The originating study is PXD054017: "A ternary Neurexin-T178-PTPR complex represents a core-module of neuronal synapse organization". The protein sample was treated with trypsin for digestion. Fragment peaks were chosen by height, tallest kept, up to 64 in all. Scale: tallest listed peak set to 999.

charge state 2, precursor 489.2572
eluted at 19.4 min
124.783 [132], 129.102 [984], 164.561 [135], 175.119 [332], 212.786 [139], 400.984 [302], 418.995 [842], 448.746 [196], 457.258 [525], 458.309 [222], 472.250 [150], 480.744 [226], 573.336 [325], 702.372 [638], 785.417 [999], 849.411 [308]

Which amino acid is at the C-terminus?
That is arginine (R).

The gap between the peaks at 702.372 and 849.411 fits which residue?
A difference of 147.039 is observed; it matches methionine (M) with oxidation, residue mass 147.035.

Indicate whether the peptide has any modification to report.
Yes; oxidation on M2.

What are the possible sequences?
KM(ox)EDVIAR (very high)

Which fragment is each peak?
m/z 175.119: y1+ +R
m/z 458.309: y4+ +VIA
m/z 573.336: y5+ +D
m/z 702.372: y6+ +E
m/z 849.411: y7+ +M(ox)
m/z 785.417: y7-CH4SO+
m/z 457.258: precursor-CH4SO++
m/z 480.744: precursor-NH3++

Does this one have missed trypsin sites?
Cleavage was missed after K1, for a total of 1.

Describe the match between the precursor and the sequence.
The theoretical m/z is 489.2579, which gives an error of -1.3 ppm.

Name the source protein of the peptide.
Regulator of G-protein signaling 7 (Rgs7, O54829, Mus musculus), residues 26 to 33 (shared; other genes: 1).